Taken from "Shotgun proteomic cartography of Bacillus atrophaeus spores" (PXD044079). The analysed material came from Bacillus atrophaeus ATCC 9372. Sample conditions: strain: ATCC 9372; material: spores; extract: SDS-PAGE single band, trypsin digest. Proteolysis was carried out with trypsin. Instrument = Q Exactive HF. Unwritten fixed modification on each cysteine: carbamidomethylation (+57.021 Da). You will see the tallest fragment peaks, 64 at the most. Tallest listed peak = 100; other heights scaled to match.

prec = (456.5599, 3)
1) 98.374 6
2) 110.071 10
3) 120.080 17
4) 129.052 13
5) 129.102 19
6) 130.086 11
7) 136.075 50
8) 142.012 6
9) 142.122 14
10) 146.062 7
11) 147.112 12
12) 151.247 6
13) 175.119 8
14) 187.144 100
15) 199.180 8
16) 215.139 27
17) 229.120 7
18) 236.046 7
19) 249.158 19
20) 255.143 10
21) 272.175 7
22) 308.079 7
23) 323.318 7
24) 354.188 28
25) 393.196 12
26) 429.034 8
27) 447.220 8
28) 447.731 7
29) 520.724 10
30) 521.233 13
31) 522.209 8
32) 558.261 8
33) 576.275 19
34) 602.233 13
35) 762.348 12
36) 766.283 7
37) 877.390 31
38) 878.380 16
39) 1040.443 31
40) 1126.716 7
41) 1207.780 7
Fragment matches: y1 (147.112), y4 (576.275), y5 (762.348), y6 (877.390), y7 (1040.443), y7²⁺ (520.724), b2 (215.139), y1-H2O (129.102), y1-NH3 (130.086), y4-H2O (558.261), a2 (187.144), int YDWH (602.233), H immonium (110.071), Y immonium (136.075)
Plausible peptides:
1. ITLYDWHYEK, 0.99
Molecular formula: C66H90N14O18 | Monoisotopic mass: 1366.6558 Da | Explained intensity: 57% | Cleavages seen: 6 of 9